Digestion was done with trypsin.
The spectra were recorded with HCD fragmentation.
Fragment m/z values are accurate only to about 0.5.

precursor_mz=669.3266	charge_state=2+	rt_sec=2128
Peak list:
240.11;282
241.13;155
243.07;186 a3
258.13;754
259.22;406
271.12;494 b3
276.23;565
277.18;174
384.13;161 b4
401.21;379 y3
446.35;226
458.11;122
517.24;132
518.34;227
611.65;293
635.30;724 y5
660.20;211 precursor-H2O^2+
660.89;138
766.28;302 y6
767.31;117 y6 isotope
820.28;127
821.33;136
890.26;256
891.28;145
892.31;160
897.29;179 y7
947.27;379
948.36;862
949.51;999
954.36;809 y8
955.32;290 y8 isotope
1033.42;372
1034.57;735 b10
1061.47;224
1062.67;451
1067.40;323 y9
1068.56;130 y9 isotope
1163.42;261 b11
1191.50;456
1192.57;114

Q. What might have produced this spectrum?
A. GNVLGMMPHPER
Conf.: 99%